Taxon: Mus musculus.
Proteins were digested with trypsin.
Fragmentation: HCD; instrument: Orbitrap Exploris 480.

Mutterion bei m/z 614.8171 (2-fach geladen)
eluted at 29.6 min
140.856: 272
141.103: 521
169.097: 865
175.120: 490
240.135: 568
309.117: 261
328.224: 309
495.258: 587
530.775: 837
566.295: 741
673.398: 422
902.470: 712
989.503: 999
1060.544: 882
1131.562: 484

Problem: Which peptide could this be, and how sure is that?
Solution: PAASGGDKEAVAR
Conf.: 99%

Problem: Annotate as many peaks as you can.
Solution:
141.10	a_2+
169.10	b_2+
175.12	y_1+
240.14	b_3+
495.26	y_10++
530.78	y_11++
566.30	y_12++
673.40	y_6+
902.47	y_9+
989.50	y_10+
1060.54	y_11+
1131.56	y_12+

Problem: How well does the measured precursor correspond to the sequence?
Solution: Calculated m/z: 614.8177; error: -0.9 ppm.